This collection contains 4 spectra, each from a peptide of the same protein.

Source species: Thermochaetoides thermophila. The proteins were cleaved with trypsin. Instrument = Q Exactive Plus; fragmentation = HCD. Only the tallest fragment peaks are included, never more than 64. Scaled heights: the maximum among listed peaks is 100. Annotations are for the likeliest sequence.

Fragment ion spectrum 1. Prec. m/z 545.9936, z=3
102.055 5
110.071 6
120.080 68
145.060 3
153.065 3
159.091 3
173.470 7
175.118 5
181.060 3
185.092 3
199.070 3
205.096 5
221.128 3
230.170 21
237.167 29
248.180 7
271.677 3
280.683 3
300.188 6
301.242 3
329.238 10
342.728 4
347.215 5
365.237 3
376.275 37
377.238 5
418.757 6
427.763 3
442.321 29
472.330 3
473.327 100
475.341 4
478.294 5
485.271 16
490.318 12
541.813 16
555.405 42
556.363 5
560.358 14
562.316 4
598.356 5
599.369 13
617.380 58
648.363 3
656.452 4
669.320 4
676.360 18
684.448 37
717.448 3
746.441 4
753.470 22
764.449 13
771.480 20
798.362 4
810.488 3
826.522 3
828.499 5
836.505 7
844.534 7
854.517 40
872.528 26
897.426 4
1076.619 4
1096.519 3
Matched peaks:
376.275: y1
473.327: y2
237.167: y2^2+
560.358: y3
280.683: y3^2+
617.380: y4
764.449: y5
329.238: b1
442.321: b2
555.405: b3
684.448: b4
771.480: b5
872.528: b6
1076.619: b8
271.677: y3-18^2+
599.369: y4-18
300.188: y4-18^2+
746.441: y5-18
753.470: b5-18
854.517: b6-18
301.242: a1
656.452: a4
844.534: a6
145.060: int GS
185.092: int SP
205.096: int FG
102.055: immonium E
120.080: immonium F
230.170: tag ion
Best hit: [+229.1629]-VLIESTFGSPK[+229.1629] (almost certain)

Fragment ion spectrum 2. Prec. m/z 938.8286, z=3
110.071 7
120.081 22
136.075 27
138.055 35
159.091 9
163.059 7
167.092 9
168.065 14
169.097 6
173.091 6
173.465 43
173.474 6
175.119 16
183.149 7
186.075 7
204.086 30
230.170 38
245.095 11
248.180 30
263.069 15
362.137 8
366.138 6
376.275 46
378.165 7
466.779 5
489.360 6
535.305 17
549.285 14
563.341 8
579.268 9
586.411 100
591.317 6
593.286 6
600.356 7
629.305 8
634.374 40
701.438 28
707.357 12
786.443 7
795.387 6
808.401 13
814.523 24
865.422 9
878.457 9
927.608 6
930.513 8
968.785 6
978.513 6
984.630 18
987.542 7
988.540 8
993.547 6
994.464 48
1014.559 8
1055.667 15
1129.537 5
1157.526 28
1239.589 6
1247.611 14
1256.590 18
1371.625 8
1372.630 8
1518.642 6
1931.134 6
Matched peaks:
376.275: y1
489.360: y2
586.411: y3
701.438: y4
814.523: y5
927.608: y6
984.630: y7
1055.667: y8
549.285: b3
707.357: b5
808.401: b6
865.422: b7
994.464: b8
1157.526: b9
1256.590: b10
1371.625: b11
1518.642: b12
1129.537: a9
173.091: int AT
263.069: int DM[+15.9949]
362.137: int VDM[+15.9949]
378.165: int YVD
120.081: immonium F
136.075: immonium Y
230.170: tag ion
1372.630: b11 isotope
Best hit: [+229.1629]-GFN[+0.9840]SATGEYVDM[+15.9949]IQAGILDPLK[+229.1629] (highly likely)

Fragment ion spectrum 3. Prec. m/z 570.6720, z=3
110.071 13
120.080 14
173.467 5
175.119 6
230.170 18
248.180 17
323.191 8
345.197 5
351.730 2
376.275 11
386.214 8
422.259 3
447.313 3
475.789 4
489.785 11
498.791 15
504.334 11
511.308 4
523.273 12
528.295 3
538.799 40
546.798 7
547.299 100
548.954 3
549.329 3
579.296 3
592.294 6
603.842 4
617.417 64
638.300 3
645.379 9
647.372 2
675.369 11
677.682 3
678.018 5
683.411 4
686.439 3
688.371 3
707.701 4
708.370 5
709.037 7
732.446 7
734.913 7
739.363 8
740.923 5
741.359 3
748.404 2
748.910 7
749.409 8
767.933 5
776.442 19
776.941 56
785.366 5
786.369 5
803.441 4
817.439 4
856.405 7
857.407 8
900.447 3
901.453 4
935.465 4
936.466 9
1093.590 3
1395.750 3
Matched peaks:
376.275: y1
447.313: y2
504.334: y3
617.417: y4
732.446: y5
683.411: y8^2+
345.197: b1
351.730: b2^2+
489.785: b4^2+
1093.590: b5
547.299: b5^2+
603.842: b6^2+
120.080: immonium F
230.170: tag ion
Best hit: [+229.1629]-DK[+229.1629]FEN[+0.9840]LGAK[+229.1629] (almost certain)

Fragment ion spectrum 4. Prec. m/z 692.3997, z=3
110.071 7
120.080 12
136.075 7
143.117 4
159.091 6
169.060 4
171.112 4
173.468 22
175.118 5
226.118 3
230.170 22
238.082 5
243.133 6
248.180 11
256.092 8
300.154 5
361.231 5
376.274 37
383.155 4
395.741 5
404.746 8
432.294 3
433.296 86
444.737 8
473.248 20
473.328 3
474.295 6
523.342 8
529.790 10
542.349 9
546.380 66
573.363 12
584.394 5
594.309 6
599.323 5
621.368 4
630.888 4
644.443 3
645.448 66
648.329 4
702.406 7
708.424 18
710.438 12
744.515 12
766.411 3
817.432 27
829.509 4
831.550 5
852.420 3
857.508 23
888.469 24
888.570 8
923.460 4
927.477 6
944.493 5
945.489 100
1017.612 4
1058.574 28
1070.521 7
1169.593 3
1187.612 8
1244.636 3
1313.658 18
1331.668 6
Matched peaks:
376.274: y1
433.296: y2
546.380: y3
645.448: y4
744.515: y5
831.550: y6
888.570: y7
1017.612: y8
474.295: b2
573.363: b3
702.406: b4
817.432: b5
888.469: b6
945.489: b7
1058.574: b8
1187.612: b9
1244.636: b10
1331.668: b11
621.368: y11-17^2+
927.477: b7-18
1313.658: b11-18
143.117: int GL-28
171.112: int GL
243.133: int LE
300.154: int GLE
230.170: tag ion
Best hit: [+229.1629]-MIVEN[+0.9840]AGLEGSVVIGK[+229.1629] (almost certain)

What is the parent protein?
Mitochondrial heat shock protein 60-like protein (CTHT_0006080, G0RYB3, Chaetomium thermophilum).

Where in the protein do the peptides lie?
VLIESTFGSPK (64-74), DKFENLGAK (90-98), MIVENAGLEGSVVIGK (481-496), GFNSATGEYVDMIQAGILDPLK (508-529).

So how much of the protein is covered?
Covered residues: 58/575 (10%).